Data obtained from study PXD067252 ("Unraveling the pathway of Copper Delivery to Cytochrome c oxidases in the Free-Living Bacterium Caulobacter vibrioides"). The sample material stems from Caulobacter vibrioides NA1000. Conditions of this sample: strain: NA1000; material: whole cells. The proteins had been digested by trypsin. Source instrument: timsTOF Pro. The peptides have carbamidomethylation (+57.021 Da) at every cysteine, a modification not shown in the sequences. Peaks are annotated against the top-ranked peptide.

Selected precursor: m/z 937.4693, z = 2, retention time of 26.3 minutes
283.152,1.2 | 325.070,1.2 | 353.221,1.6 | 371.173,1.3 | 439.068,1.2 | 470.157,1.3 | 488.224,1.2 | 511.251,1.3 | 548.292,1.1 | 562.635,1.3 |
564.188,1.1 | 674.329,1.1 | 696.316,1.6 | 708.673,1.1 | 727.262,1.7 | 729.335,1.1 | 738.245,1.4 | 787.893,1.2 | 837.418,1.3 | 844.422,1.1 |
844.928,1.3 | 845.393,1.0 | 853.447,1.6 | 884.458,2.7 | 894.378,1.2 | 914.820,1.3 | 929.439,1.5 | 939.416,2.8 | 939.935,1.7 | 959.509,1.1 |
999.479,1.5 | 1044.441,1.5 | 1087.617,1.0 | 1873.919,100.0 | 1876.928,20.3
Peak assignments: y9 at 959.509, y10 +K at 1087.617, y16++ at 844.422, b10 at 1044.441, b15++ at 729.335, p at 1873.919, y16++ M+1 at 844.928
What it could be:
1) SVNQGDADKEATIAGLER: 0.90
Mods: none
Formula: C76H128N24O31
Theoretical neutral mass: 1872.9177 Da
Intensity explained: 65%
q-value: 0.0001
Protein's organism: Caulobacter vibrioides